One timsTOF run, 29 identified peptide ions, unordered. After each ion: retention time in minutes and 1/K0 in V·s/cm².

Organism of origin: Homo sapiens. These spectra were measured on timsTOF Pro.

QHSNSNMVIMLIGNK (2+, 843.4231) RT 58.5 min; 1/K0 = 1.050
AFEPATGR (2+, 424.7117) RT 21.7 min; 1/K0 = 0.770
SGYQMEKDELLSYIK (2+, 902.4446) RT 64.9 min; 1/K0 = 1.169
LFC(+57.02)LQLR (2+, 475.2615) RT 62.0 min; 1/K0 = 0.858
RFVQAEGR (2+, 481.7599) RT 10.8 min; 1/K0 = 0.810
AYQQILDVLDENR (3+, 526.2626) RT 74.0 min; 1/K0 = 0.802
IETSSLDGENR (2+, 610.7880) RT 27.2 min; 1/K0 = 0.886
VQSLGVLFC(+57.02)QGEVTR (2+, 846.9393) RT 68.0 min; 1/K0 = 1.084
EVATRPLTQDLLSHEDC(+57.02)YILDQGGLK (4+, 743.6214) RT 73.6 min; 1/K0 = 0.947
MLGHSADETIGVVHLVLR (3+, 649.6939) RT 67.7 min; 1/K0 = 0.960
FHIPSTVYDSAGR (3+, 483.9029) RT 48.2 min; 1/K0 = 0.785
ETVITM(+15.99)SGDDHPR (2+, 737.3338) RT 22.8 min; 1/K0 = 1.019
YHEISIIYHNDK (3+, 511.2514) RT 34.6 min; 1/K0 = 0.814
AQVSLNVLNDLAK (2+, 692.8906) RT 72.7 min; 1/K0 = 1.007
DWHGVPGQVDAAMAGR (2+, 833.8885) RT 53.6 min; 1/K0 = 1.059
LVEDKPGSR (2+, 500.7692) RT 8.6 min; 1/K0 = 0.831
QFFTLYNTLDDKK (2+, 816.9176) RT 62.8 min; 1/K0 = 1.100
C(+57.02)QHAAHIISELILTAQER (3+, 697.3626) RT 64.4 min; 1/K0 = 0.980
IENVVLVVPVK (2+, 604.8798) RT 66.2 min; 1/K0 = 0.917
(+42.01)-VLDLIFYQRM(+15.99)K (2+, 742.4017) RT 92.4 min; 1/K0 = 1.035
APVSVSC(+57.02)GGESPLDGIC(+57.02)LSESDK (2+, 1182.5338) RT 67.3 min; 1/K0 = 1.248
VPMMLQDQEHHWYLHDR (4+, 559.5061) RT 50.0 min; 1/K0 = 0.834
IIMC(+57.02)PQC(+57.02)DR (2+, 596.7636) RT 32.2 min; 1/K0 = 0.900
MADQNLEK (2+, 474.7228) RT 17.5 min; 1/K0 = 0.839
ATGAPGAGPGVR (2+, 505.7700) RT 19.8 min; 1/K0 = 0.832
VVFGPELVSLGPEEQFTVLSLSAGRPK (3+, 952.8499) RT 98.6 min; 1/K0 = 1.154
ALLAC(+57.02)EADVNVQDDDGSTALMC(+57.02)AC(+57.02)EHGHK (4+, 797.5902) RT 57.3 min; 1/K0 = 0.994
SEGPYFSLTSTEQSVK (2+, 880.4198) RT 58.3 min; 1/K0 = 1.087
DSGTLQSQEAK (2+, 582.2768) RT 16.3 min; 1/K0 = 0.892